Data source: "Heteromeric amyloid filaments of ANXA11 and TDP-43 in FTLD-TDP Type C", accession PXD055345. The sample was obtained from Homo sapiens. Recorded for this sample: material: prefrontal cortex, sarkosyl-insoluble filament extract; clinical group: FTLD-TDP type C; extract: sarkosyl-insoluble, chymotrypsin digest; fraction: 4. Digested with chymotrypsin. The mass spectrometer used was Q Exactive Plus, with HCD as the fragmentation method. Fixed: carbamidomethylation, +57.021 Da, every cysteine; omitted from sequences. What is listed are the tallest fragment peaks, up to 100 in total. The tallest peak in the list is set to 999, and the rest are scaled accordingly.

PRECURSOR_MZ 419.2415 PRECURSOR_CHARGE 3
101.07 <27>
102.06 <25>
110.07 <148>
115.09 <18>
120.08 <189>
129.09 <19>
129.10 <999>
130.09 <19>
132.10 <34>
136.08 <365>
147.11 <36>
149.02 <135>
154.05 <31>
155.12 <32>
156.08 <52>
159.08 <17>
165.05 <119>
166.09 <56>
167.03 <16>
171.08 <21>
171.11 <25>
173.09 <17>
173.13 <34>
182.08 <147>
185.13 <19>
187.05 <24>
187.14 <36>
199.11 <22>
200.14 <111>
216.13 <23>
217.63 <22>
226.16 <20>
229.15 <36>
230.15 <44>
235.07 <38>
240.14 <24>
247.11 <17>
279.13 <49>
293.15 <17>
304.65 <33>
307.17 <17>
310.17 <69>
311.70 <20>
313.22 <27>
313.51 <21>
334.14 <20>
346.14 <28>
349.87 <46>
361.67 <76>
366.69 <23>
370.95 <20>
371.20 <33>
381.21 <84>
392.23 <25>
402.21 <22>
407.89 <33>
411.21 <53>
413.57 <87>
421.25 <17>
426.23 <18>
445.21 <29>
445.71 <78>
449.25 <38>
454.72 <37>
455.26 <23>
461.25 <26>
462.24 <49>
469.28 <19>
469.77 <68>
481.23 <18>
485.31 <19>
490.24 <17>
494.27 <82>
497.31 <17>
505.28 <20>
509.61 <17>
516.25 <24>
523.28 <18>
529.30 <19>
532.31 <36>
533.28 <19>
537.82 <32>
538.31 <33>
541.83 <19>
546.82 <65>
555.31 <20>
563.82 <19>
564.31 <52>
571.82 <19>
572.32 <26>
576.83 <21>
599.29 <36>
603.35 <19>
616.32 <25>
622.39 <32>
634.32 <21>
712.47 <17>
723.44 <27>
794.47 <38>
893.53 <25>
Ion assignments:
y1: 182.08
y2: 310.17
y3: 381.21
y5: 622.39
y5++: 311.70
y6: 723.44
y7: 794.47
y8: 893.53
y10++: 564.31
b2: 216.13
b4: 462.24
b5: 533.28
b6: 634.32
b10++: 537.82
y2-NH3: 293.15
y10-CH4SO++: 532.31
y10-H2O++: 555.31
b2-NH3: 199.11
b3-NH3: 346.14
b4-NH3: 445.21
b5-CH4SO: 469.28
b5-NH3: 516.25
b6-H2O: 616.32
b10-NH3++: 529.30
a5: 505.28
p-NH3+++: 413.57
int. KIA: 313.22
int. SM[+15.9949]V: 334.14
imm(Y): 136.08
Sequences that fit:
* KSM[+15.9949]VATKIAKY	high
Mods: oxidation on M3 | Chemical formula: C56H98N14O16S | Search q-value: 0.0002 | Protein match: Acetyl-coenzyme A synthetase 2-like, mitochondrial (ACSS1, Q9NUB1) | Species: Homo sapiens | Neutral mass: 1254.703 Da